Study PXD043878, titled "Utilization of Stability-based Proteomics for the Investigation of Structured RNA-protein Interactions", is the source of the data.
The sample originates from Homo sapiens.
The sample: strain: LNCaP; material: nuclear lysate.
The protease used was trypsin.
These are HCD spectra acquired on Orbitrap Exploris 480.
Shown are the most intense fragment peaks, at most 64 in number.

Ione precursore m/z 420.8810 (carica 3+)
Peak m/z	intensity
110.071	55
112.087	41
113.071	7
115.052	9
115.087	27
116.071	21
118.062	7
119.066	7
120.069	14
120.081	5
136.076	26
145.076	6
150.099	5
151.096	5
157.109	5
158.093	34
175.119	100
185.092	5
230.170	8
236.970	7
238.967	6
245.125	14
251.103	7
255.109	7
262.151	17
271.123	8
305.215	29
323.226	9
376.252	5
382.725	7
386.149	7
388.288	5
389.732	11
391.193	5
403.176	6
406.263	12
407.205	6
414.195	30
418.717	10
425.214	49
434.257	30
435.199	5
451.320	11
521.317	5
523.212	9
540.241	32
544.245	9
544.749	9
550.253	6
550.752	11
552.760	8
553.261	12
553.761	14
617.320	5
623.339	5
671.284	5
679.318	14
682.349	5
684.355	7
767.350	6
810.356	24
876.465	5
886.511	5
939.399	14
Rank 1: (tmtpro)-EMRDYSR
Reliability: confident, 99%
PTMs: a TMTpro tag on the N-terminus | Formula: C46[13C]7H86N14[15N]2O17S | Monoisotopic mass: 1259.6253 Da | Mass error: -3.3 ppm | Matched intensity: 55% | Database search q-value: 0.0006 | Protein: Zinc finger CCCH domain-containing protein 13 (ZC3H13, Q5T200) | Protein positions: 481-487 | Protein's organism: Homo sapiens
Explained peaks:
175.119,y1
425.214,y3
112.087,R-NH3 immonium
158.093,y1-NH3
540.241,y4
434.257,b1
414.195,y6^2
305.215,cleaved tag
136.076,Y immonium
810.356,y6-NH3
262.151,y2
245.125,y2-NH3
679.318,y5-NH3
406.263,a1
418.717,b4^2
523.212,y4-NH3
251.103,internal-YS
403.176,internal-MRD
407.205,y3-H2O
435.199,internal-RDY
157.109,y1-H2O